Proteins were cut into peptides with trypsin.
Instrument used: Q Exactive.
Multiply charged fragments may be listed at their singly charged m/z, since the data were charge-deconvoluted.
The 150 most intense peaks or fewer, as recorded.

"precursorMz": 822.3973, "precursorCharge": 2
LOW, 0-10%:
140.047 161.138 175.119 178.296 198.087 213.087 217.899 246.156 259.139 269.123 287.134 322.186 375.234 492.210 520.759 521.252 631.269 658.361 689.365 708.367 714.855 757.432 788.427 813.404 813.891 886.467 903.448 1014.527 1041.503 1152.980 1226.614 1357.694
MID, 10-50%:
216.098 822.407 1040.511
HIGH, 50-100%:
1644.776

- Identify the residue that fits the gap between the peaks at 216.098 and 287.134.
  The difference is 71.036, which corresponds to alanine (A), residue mass 71.037.

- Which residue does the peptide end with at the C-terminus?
  The residue is arginine (R).

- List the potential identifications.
  * NTAMSVHDVNAEVTR | almost certain, 99%

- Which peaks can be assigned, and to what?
    175.12 y1
  198.09 b2-H2O
  216.10 b2
  259.14 a3
  269.12 b3-H2O
  287.13 b3
  375.23 y3
  520.76 y9++
  689.37 y6
  714.86 y13++
  788.43 y7
  903.45 y8
  1040.51 y9
  1226.61 y11

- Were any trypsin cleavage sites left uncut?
  None.

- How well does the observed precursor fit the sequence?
  Theoretical m/z = 822.3939, thus error = +4.1 ppm.

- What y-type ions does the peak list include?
  y1, y3, y6, y7, y8, y9, y11 and y13.